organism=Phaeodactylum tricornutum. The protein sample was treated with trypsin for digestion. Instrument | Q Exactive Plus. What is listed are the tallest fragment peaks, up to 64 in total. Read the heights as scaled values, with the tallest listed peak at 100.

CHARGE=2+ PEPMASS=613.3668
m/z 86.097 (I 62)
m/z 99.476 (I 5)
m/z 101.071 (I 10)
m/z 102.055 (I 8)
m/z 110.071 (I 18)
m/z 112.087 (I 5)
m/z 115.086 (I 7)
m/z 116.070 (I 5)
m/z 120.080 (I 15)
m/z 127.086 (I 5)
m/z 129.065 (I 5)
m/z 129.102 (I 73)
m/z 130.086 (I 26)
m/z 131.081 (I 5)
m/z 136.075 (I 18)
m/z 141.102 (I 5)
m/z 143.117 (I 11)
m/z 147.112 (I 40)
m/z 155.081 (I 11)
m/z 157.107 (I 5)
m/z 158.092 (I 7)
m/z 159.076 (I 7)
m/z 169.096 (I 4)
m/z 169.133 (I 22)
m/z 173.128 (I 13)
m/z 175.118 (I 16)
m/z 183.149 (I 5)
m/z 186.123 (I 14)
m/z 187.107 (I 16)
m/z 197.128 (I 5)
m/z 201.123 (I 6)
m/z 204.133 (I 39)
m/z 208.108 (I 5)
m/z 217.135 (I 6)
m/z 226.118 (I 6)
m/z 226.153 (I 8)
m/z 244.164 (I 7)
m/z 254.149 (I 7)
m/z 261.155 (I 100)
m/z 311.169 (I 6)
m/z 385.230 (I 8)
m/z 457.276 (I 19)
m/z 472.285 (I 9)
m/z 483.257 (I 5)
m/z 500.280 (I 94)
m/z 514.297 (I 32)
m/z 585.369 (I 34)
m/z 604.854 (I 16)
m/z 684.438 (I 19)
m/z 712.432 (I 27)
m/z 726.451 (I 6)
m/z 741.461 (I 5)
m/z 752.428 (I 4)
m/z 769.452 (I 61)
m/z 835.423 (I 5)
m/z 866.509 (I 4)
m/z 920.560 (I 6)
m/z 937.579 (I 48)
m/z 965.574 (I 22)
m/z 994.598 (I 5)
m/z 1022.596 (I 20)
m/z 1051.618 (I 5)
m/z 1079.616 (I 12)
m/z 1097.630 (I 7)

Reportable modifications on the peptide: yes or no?
No, there is none to report.

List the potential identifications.
RLTEIVGPVGGK, 99%

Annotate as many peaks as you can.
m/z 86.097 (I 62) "imm. L/I"
m/z 99.476 (I 5) "?"
m/z 101.071 (I 10) "?"
m/z 102.055 (I 8) "imm. E"
m/z 110.071 (I 18) "?"
m/z 112.087 (I 5) "imm. R-NH3"
m/z 115.086 (I 7) "?"
m/z 116.070 (I 5) "?"
m/z 120.080 (I 15) "?"
m/z 127.086 (I 5) "GP-CO internal"
m/z 129.065 (I 5) "?"
m/z 129.102 (I 73) "y1-H2O"
m/z 130.086 (I 26) "y1-NH3"
m/z 131.081 (I 5) "?"
m/z 136.075 (I 18) "?"
m/z 141.102 (I 5) "?"
m/z 143.117 (I 11) "?"
m/z 147.112 (I 40) "y1"
m/z 155.081 (I 11) "GP internal"
m/z 157.107 (I 5) "?"
m/z 158.092 (I 7) "?"
m/z 159.076 (I 7) "?"
m/z 169.096 (I 4) "?"
m/z 169.133 (I 22) "PV-CO internal"
m/z 173.128 (I 13) "?"
m/z 175.118 (I 16) "?"
m/z 183.149 (I 5) "?"
m/z 186.123 (I 14) "y2-H2O"
m/z 187.107 (I 16) "y2-NH3"
m/z 197.128 (I 5) "PV internal"
m/z 201.123 (I 6) "?"
m/z 204.133 (I 39) "y2"
m/z 208.108 (I 5) "?"
m/z 217.135 (I 6) "?"
m/z 226.118 (I 6) "?"
m/z 226.153 (I 8) "?"
m/z 244.164 (I 7) "?"
m/z 254.149 (I 7) "VGP internal"
m/z 261.155 (I 100) "y3"
m/z 311.169 (I 6) "GPVG internal"
m/z 385.230 (I 8) "b7 2+"
m/z 457.276 (I 19) "y5"
m/z 472.285 (I 9) "a4"
m/z 483.257 (I 5) "b4-NH3"
m/z 500.280 (I 94) "b4"
m/z 514.297 (I 32) "y6"
m/z 585.369 (I 34) "?"
m/z 604.854 (I 16) "prec-NH3 2+"
m/z 684.438 (I 19) "a6"
m/z 712.432 (I 27) "b6"
m/z 726.451 (I 6) "y8"
m/z 741.461 (I 5) "a7"
m/z 752.428 (I 4) "b7-NH3"
m/z 769.452 (I 61) "b7"
m/z 835.423 (I 5) "?"
m/z 866.509 (I 4) "b8"
m/z 920.560 (I 6) "?"
m/z 937.579 (I 48) "a9"
m/z 965.574 (I 22) "b9"
m/z 994.598 (I 5) "a10"
m/z 1022.596 (I 20) "b10"
m/z 1051.618 (I 5) "y11-H2O"
m/z 1079.616 (I 12) "b11"
m/z 1097.630 (I 7) "?"

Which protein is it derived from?
Argininosuccinate lyase (PHATRDRAFT_34526, B7FV31), residues 75 to 86.